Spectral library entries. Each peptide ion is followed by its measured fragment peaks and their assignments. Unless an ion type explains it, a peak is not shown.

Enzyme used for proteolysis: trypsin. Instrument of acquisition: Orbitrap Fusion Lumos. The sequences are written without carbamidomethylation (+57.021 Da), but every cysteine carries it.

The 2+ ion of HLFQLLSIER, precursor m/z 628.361
- 110.071: 36 (Imm-H)
- 120.081: 3 (Imm-F)
- 175.119: 10 (y1)
- 223.155: 45 (a2)
- 251.150: 46 (b2)
- 276.134: 3 (int FQ)
- 304.161: 1 (y2)
- 380.207: 16 (b3-H2O)
- 389.217: 5 (int LFQ)
- 398.217: 5 (b3)
- 487.251: 2 (y4-NH3)
- 502.304: 2 (int LFQL)
- 504.277: 6 (y4)
- 526.276: 3 (b4)
- 617.362: 11 (y5)
- 639.362: 3 (b5)
- 730.446: 12 (y6)
- 752.447: 2 (b6)
- 840.491: 2 (y7-H2O)
- 841.479: 4 (y7-NH3)
- 858.503: 21 (y7)
- 987.566: 2 (y8-H2O)
- 988.551: 2 (y8-NH3)
- 1005.570: 100 (y8)
- 1118.655: 33 (y9)
- 1255.708: 19 (prec)
Est. probability: 99%

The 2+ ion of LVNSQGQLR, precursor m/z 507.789
- 174.087: 2 (int NS-CO)
- 175.119: 6 (y1)
- 185.165: 49 (a2)
- 202.082: 3 (int NS)
- 213.160: 15 (b2)
- 214.118: 2 (int VN)
- 271.175: 1 (y2-NH3)
- 288.203: 2 (y2)
- 327.204: 2 (b3)
- 414.234: 1 (b4)
- 416.263: 1 (y3)
- 456.252: 1 (y4-NH3)
- 473.282: 18 (y4)
- 584.315: 3 (y5-NH3)
- 601.341: 12 (y5)
- 671.343: 1 (y6-NH3)
- 688.372: 27 (y6)
- 784.403: 8 (y7-H2O)
- 785.390: 14 (y7-NH3)
- 802.415: 100 (y7)
- 884.456: 3 (y8-NH3)
- 901.483: 10 (y8)
Est. probability: 99%

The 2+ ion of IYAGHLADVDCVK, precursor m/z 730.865
- 110.071: 24 (Imm-H)
- 129.102: 16 (y1-H2O)
- 130.086: 17 (y1-NH3)
- 133.043: 14 (Imm-C(cam))
- 136.076: 37 (Imm-Y)
- 147.113: 27 (y1)
- 195.087: 17 (int GH)
- 246.181: 14 (y2)
- 249.159: 59 (a2)
- 251.149: 11 (int HL)
- 266.124: 30 (int AGH)
- 277.154: 33 (b2)
- 308.171: 12 (int GHL)
- 379.209: 14 (int AGHL)
- 406.211: 34 (y3)
- 429.187: 11 (int YAGH)
- 514.277: 42 (a5)
- 521.238: 22 (y4)
- 542.271: 44 (b5)
- 620.307: 36 (y5)
- 655.357: 23 (b6)
- 726.393: 11 (b7)
- 735.332: 26 (y6)
- 806.371: 100 (y7)
- 841.422: 18 (b8)
- 919.455: 83 (y8)
- 940.480: 12 (b9)
- 1056.515: 87 (y9)
- 1113.535: 57 (y10)
- 1184.571: 40 (y11)
- 1215.546: 12 (b11)
- 1347.635: 40 (y12)
Est. probability: 99%

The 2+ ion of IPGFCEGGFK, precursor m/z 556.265
- 120.081: 7 (Imm-F)
- 127.086: 1 (int PG-CO)
- 129.102: 3 (y1-H2O)
- 130.086: 2 (y1-NH3)
- 147.113: 3 (y1)
- 155.081: 5 (int PG)
- 183.149: 3 (a2)
- 211.144: 1 (b2)
- 294.180: 1 (y2)
- 302.150: 2 (int PGF)
- 408.223: 5 (y4)
- 462.181: 1 (int PGFC)
- 537.267: 3 (y5)
- 591.221: 2 (int PGFCE)
- 697.295: 8 (y6)
- 844.363: 9 (y7)
- 901.385: 36 (y8)
- 998.437: 100 (y9)
Est. probability: 99%

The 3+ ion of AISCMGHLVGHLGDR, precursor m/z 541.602
- 110.071: 8 (Imm-H)
- 157.133: 49 (a2)
- 175.119: 10 (y1)
- 185.128: 9 (b2)
- 195.088: 4 (int GH)
- 248.070: 7 (int SC)
- 308.170: 3 (int GHL)
- 326.129: 2 (int MGH)
- 347.166: 8 (y3)
- 460.251: 8 (y4)
- 654.330: 30 (y6)
- 710.834: 4 (y13-H2O^2+)
- 753.398: 27 (y7)
- 866.481: 22 (y8)
- 1003.540: 15 (y9)
- 1060.562: 22 (y10)
- 1191.601: 25 (y11)
- 1351.634: 15 (y12)
- 1421.646: 6 (y13-NH3)
- 1438.663: 100 (y13)
Est. probability: 99%

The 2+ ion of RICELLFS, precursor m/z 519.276
- 106.050: 5 (y1)
- 120.081: 86 (Imm-F)
- 233.164: 3 (int LF-CO)
- 235.107: 7 (y2-H2O)
- 253.118: 22 (y2)
- 261.159: 1 (int LF)
- 270.191: 1 (b2)
- 280.136: 2 (b4^2+)
- 336.677: 1 (b5^2+)
- 430.222: 2 (b3)
- 531.268: 2 (a4)
- 559.265: 30 (b4)
- 644.353: 7 (a5)
- 655.326: 2 (b5-NH3)
- 672.348: 54 (b5)
- 757.437: 45 (a6)
- 768.406: 2 (b6-NH3)
- 785.431: 100 (b6)
- 904.501: 8 (a7)
- 932.500: 7 (b7)
Est. probability: 99%